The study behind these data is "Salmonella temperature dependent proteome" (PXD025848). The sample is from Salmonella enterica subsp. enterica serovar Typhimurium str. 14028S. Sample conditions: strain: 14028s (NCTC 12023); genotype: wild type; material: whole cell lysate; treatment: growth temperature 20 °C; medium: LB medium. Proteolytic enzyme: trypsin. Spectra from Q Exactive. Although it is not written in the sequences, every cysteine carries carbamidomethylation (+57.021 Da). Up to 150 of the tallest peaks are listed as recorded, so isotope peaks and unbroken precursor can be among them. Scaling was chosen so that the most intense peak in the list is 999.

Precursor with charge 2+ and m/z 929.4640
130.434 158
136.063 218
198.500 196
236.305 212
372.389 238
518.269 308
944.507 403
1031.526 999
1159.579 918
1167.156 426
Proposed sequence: SQQQNLQSQLNANTQR, probability 90%
Modifications: none
Mass error: +2.4 ppm
Explained intensity: 64%
Backbone bonds with an ion: 4 of 15
Neutral mass: 1856.913 Da
Assignments: 518.27 y4, 944.51 y8, 1031.53 y9, 1159.58 y10